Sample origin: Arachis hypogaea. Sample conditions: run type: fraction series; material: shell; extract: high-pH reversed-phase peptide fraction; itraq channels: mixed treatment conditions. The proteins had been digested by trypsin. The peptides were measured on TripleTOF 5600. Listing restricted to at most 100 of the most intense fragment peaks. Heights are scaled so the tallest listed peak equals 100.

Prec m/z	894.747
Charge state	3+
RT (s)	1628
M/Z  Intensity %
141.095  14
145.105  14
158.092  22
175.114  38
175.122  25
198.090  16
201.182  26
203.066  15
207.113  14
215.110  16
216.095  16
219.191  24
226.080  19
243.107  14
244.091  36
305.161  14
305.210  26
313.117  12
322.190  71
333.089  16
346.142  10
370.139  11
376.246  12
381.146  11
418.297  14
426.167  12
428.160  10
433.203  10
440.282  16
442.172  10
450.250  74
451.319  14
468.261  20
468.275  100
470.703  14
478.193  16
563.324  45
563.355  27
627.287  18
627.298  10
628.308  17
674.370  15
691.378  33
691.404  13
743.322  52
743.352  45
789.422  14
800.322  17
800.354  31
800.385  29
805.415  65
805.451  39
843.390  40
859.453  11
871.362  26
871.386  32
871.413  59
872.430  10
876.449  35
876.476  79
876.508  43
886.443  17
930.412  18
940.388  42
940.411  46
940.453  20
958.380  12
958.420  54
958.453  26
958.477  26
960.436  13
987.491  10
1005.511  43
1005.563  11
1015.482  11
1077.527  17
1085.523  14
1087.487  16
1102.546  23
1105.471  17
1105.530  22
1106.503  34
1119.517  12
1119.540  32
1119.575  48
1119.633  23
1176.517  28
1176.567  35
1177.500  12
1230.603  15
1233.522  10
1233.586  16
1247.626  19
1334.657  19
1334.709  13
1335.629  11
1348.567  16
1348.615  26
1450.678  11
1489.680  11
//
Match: (itraq8)-YC(cam)DGASFAGDSQNEANQLQFR (very high, 99%)
Elemental formula: C106[13C]7H168N33[15N]O40S
Theoretical neutral mass: 2681.2083 Da
Explained intensity: 49%
Bonds covered: 19 of 20
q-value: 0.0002
Measured neutral mass: 2681.219 Da
What each peak is: y1-NH3 158.092, y1 175.122, DS internal 203.066, SQ internal 216.095, NE-H2O internal 226.080, QN internal 243.107, NE internal 244.091, y2-NH3 305.161, whole tag 305.210, y2 322.190, a1 440.282, y3 450.250, b1 468.275, y4 563.324, b2 628.308, y5-NH3 674.370, y5 691.378, b3 743.322, b4 800.354, y6 805.415, a5 843.390, y7-NH3 859.453, b5 871.386, y7 876.476, b6-H2O 940.411, b6 958.420, y8-H2O 987.491, y8 1005.511, b7-H2O 1087.487, y9-NH3 1102.546, b7 1105.471, y9 1119.540, b8 1176.517, y10-NH3 1230.603, y10 1247.626, y11 1334.657, b10 1348.567, y13-NH3 1489.680